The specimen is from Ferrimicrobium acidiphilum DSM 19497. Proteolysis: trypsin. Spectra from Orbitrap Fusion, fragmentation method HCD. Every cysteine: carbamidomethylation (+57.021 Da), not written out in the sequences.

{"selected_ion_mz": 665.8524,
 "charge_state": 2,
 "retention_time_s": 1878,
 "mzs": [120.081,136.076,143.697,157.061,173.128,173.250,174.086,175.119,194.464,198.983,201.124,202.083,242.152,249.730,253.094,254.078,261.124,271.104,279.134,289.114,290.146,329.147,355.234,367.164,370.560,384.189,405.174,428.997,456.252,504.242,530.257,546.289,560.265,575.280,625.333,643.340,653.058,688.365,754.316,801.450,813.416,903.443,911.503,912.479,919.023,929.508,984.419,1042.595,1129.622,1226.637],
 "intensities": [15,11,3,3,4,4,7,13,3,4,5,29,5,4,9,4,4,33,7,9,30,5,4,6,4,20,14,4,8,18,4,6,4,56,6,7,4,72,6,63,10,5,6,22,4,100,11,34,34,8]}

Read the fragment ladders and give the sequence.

With m/z 665.8524 and charge 2+, the precursor has a neutral mass of 1329.690 Da.

y ladder as read from the C-terminus, with water plus a proton (19.018) as the base:
y1 175.119: +156.101 = R
y2 290.146: +115.027 = D
y3 405.174: +115.028 = D
y4 504.242: +99.068 = V
y5 575.280: +71.038 = A
y6 688.365: +113.085 = L/I
y7 801.450: +113.085 = L/I
y8 929.508: +128.058 = Q
y9 1042.595: +113.087 = L/I
y10 1129.622: +87.027 = S
From the last y ion up to MH+: 201.08 = possibly N + S (order not shown)

b ions: N-terminus first, starting mass one proton (1.007):
b2 202.083: +201.076 = possibly N + S (order not shown)
b3 289.114: +87.031 = S
b5 530.257: +241.143 = possibly L/I + Q (order not shown)
b6 643.340: +113.083 = L/I

These singly charged ions give only part of the sequence: [201.076]SLQLLAVDDR. Mass does not tell L from I, so L stands for either.

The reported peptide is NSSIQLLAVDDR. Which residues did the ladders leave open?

201.076 = NS (calculated 201.075)
Peptide mass: 1329.689 Da (calculated).

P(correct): 0.99
Fragment assignments: 175.119 (y1+) | 290.146 (y2+) | 405.174 (y3+) | 504.242 (y4+) | 575.280 (y5+) | 688.365 (y6+) | 801.450 (y7+) | 929.508 (y8+) | 1042.595 (y9+) | 1129.622 (y10+) | 202.083 (b2+) | 289.114 (b3+) | 530.257 (b5+) | 643.340 (b6+) | 911.503 (y8-H2O+) | 912.479 (y8-NH3+) | 456.252 (y8-H2O++) | 271.104 (b3-H2O+) | 384.189 (b4-H2O+) | 625.333 (b6-H2O+) | 174.086 (a2+) | 261.124 (a3+) | 173.128 (int(SI-CO)) | 201.124 (int(SI)) | 242.152 (int(IQ)) | 355.234 (int(IQL))